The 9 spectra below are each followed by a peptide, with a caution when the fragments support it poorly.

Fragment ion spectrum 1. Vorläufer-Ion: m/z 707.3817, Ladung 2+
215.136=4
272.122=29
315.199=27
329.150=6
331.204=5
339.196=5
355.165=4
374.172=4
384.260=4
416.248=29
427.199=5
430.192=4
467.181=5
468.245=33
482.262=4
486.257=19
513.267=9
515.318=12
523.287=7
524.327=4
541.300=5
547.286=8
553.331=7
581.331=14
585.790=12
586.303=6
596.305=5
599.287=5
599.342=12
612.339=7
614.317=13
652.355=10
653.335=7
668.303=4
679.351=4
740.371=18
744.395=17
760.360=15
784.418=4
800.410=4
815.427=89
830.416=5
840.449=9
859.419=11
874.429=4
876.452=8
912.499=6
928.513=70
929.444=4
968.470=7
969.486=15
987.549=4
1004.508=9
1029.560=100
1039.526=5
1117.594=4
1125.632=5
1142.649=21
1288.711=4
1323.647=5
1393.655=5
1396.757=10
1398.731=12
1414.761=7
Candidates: {"DGVLTLANN[Deamidated]VTPAK": 0.75, "DGVLTLAN[Deamidated]NVTPAK": 0.25}
These differ only in where the modification sits.
Peak identities (first sequence):
272.122,b3
315.199,y3
416.248,y4
430.192,internal-NN[Deamidated]VT
468.245,b5-H2O
486.257,b5
515.318,y5
581.331,b6-H2O
599.342,b6
612.339,y6-H2O
652.355,b7-H2O
744.395,y7
784.418,b8
815.427,y8
928.513,y9
1029.560,y10
1125.632,y11-NH3
1142.649,y11

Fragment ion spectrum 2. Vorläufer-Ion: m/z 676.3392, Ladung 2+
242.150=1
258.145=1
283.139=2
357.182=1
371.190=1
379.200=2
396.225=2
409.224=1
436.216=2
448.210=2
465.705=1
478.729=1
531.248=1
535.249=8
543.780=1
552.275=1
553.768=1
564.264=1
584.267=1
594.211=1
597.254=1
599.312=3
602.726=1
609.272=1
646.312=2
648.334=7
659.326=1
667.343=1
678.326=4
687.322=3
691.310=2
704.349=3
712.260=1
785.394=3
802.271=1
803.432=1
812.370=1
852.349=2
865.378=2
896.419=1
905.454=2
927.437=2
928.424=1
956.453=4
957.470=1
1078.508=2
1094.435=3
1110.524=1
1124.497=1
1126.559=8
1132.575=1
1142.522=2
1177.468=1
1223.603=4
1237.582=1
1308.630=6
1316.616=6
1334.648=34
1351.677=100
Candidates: {"[Delta:H(2)C(2)]-QAGLGNHLSGSER": 0.75}
Peak identities:
242.150,internal-AGL
258.145,internal-LSG
283.139,b3
379.200,b4-NH3
396.225,b4
409.224,b8++
436.216,b5-NH3
448.210,y4
478.729,y9++
535.249,y5
599.312,y12++
648.334,y6
667.343,parent-H2O++
687.322,b7-NH3
704.349,b7
785.394,y7
956.453,y9
1126.559,y11
1351.677,parent

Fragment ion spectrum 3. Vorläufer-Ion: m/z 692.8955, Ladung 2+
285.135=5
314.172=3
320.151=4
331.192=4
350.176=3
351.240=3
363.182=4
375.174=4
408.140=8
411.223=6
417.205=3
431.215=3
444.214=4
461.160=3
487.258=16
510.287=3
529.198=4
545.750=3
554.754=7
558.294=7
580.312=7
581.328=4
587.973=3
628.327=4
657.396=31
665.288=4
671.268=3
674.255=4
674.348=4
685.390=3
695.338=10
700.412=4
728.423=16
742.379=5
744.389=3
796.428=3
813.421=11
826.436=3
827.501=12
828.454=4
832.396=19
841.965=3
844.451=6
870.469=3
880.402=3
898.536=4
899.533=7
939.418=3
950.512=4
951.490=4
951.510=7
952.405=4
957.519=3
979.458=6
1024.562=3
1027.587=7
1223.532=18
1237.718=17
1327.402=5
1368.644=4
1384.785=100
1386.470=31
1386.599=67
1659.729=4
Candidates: {"FPLEAVAPTKPSK": 0.99}
Cleavages seen: 7 of 12
Specificity: one end was not made by the enzyme
Peak identities:
314.172,y3-NH3
331.192,y3
411.223,internal-PLEA
487.258,b4
558.294,b5
581.328,internal-PLEAVA
657.396,y6
728.423,y7
827.501,y8
898.536,y9
1027.587,y10
1237.718,y12
1384.785,parent

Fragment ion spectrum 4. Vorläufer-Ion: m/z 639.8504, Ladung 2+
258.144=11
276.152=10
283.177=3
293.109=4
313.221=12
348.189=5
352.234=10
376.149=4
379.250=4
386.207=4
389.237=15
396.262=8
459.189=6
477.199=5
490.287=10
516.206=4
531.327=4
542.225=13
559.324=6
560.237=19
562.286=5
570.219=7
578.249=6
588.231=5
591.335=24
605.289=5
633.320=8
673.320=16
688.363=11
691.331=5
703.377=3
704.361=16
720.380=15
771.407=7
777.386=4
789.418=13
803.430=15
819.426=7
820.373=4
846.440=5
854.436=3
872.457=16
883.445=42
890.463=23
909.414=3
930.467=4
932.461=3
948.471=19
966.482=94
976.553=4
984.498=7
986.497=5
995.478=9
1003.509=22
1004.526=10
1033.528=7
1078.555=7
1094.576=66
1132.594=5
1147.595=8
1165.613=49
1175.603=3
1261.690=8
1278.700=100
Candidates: {"LAKT[Dehydrated]YETTLEK": 0.90}
Cleavages seen: 10 of 10
Peak identities:
258.144,y2-H2O
276.152,y2
283.177,internal-AKT[Dehydrated]
313.221,b3
376.149,internal-T[Dehydrated]YE
386.207,b7-H2O++
389.237,y3
396.262,b4
477.199,internal-T[Dehydrated]YET
490.287,y4
531.327,a5
559.324,b5
591.335,y5
688.363,b6
720.380,y6
771.407,b7-H2O
789.418,b7
872.457,b8-H2O
883.445,y7
890.463,b8
948.471,y8-H2O
966.482,y8
1094.576,y9
1132.594,b10
1147.595,y10-H2O
1165.613,y10
1278.700,parent

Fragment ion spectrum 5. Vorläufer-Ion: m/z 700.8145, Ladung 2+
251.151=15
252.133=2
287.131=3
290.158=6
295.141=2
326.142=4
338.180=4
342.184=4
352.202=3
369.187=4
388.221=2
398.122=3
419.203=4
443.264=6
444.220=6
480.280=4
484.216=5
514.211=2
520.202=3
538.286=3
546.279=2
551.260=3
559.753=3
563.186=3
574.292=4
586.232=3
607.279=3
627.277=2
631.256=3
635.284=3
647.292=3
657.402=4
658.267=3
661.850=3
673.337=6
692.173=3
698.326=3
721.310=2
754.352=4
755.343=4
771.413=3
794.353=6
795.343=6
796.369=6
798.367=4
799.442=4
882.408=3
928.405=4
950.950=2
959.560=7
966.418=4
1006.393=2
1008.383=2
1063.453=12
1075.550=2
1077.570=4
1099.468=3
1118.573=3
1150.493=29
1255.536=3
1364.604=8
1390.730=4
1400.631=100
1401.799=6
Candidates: {"HISPGDFPDC[Carbamidomethyl]QK": 0.50}
Peak identities:
251.151,b2
295.141,b6-H2O++
338.180,b3
607.279,b6
647.292,y5
754.352,b7
794.353,y6
966.418,b9
1063.453,y9
1150.493,y10
1400.631,parent

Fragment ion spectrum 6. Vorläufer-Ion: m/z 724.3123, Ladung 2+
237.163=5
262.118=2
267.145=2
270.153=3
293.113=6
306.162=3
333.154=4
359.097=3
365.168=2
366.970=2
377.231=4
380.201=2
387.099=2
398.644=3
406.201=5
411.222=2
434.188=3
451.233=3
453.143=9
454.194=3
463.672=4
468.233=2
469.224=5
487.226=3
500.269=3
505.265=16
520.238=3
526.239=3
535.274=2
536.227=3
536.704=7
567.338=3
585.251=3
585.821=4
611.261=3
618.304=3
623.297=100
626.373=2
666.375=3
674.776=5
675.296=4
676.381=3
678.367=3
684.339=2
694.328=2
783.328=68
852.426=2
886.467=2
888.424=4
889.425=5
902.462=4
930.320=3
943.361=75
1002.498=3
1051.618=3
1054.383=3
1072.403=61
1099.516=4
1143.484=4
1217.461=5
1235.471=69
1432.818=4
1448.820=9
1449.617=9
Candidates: {"VLYEC[Carbamidomethyl]C[Carbamidomethyl]PGYMR": 0.99}
Cleavages seen: 9 of 10
Specificity: one end was not made by the enzyme
Peak identities:
293.113,internal-YE
306.162,y2
406.201,internal-LYE
453.143,internal-YEC[Carbamidomethyl]
463.672,y7-NH3++
469.224,y3
505.265,b4
526.239,y4
536.704,y8++
623.297,y5
674.776,y10++
783.328,y6
943.361,y7
1054.383,y8-H2O
1072.403,y8
1217.461,y9-H2O
1235.471,y9

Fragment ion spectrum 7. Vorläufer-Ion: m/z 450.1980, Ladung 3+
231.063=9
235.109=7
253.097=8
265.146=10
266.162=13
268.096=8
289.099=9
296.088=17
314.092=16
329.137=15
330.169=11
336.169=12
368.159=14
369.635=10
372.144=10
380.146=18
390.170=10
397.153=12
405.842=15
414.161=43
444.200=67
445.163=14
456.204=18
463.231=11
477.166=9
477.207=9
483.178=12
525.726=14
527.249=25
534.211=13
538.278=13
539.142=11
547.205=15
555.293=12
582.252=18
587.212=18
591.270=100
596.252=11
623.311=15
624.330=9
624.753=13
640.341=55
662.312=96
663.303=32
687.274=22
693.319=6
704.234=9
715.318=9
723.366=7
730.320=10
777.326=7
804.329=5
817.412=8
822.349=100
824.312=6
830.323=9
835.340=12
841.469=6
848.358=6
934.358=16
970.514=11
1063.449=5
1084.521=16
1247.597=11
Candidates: {"GAS[Dehydrated]TDIC[Carbamidomethyl]AFC[Carbamidomethyl]HK": 0.40, "GAST[Dehydrated]DIC[Carbamidomethyl]AFC[Carbamidomethyl]HK": 0.40}
These differ only in where the modification sits.
Peak identities (first sequence):
266.162,y2-H2O
414.161,b5
444.200,y3
445.163,internal-FC[Carbamidomethyl]H
525.726,y8++
527.249,b6
591.270,y4
662.312,y5
687.274,b7
822.349,y6

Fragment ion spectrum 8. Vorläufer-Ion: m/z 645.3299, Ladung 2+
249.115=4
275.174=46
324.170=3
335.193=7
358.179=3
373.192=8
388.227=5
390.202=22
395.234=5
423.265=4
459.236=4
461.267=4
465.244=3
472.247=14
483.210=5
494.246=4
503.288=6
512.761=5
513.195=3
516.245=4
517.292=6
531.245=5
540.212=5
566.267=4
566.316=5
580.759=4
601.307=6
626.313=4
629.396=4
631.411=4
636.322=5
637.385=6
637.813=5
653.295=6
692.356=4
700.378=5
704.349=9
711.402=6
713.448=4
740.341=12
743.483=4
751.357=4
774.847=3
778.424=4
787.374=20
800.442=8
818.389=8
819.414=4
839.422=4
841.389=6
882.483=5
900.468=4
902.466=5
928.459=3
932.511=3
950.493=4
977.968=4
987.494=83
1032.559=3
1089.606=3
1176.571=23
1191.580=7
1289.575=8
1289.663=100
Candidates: {"[Delta:H(2)C(2)]-IYSLWEHSTK": 0.35}
Peak identities:
275.174,a2
335.193,y3
390.202,b3
472.247,y4
494.246,y8++
503.288,b4
516.245,internal-SLWE
636.322,parent-H2O++
787.374,y6
900.468,y7
987.494,y8
1289.663,parent

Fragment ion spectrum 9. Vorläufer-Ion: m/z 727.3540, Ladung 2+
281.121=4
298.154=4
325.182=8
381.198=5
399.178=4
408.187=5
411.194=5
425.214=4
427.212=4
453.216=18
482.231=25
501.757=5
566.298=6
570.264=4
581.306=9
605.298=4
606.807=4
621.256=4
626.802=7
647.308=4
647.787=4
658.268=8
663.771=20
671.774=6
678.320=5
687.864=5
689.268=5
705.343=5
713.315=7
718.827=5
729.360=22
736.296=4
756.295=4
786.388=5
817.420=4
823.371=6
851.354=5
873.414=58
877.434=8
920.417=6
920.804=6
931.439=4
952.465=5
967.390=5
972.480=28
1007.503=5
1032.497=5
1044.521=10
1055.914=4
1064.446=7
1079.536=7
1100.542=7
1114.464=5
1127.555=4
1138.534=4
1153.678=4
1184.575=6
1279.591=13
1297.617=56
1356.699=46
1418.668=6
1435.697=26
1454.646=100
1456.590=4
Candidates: {"GVNT[Dehydrated]GAVGSYIYDR": 0.85}
Cleavages seen: 9 of 13
Peak identities:
411.194,b5
453.216,y3
482.231,b6
566.298,y4
581.306,b7
729.360,y5
873.414,y7
972.480,y8
1100.542,y10
1279.591,b13
1297.617,y12

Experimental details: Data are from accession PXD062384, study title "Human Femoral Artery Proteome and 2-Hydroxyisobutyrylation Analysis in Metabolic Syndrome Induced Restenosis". The sample was prepared from Homo sapiens. Tissue ground in liquid nitrogen, lysed in Triton X-100 buffer with protease inhibitors, acetone precipitated, trypsin digested, reduced and alkylated, desalted on Strata X SPE; Khib peptide enrichment for the modification analysis; timsTOF Pro LC-MS/MS. Proteins were digested with trypsin. The peptides were measured on timsTOF Pro. Note that fragments of known charge are reported as if singly charged.